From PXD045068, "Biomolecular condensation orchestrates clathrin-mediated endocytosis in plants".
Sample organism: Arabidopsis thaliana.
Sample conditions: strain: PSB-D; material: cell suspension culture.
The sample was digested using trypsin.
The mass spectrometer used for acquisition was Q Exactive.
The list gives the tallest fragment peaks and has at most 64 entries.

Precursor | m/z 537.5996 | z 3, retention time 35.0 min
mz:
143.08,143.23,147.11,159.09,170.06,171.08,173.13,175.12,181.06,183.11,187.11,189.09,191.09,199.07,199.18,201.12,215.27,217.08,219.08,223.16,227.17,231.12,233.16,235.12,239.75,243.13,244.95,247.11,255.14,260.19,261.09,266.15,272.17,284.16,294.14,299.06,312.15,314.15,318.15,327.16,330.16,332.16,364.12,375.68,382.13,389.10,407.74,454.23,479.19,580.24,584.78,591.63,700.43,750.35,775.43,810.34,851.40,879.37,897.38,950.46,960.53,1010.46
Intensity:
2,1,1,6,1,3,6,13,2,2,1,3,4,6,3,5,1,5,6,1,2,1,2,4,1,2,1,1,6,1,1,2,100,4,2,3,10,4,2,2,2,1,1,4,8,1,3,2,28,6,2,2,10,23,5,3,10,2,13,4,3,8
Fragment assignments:
m/z 272.17: y2
m/z 479.19: internal-PHED
m/z 750.35: y6
m/z 175.12: y1
m/z 312.15: b3-H2O
m/z 851.40: y7
m/z 382.13: internal-HED
m/z 199.07: b2-H2O
m/z 173.13: internal-SI-CO
m/z 219.08: internal-SM
m/z 255.14: y2-NH3
m/z 201.12: internal-SI
m/z 217.08: b2
m/z 375.68: y6 2+
m/z 314.15: internal-LSM-H2O
m/z 191.09: internal-SM-CO
m/z 235.12: internal-PH
m/z 950.46: y8
m/z 199.18: internal-IL-CO
m/z 189.09: a2
m/z 227.17: internal-IL
m/z 318.15: y5-H2O 2+
m/z 330.16: b3
m/z 327.16: y5 2+
m/z 183.11: internal-SI-H2O
m/z 332.16: internal-LSM
m/z 231.12: internal-MV
What it could be:
#1 ESILSMVTPHEDPR [0.99]
PTMs: none
Explained intensity: 72%
Backbone bonds with an ion: 8 of 13
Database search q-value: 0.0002
Observed mass: 1609.777 Da
Residues the ladder does not order: E1-S2, L4-M6, H10-D12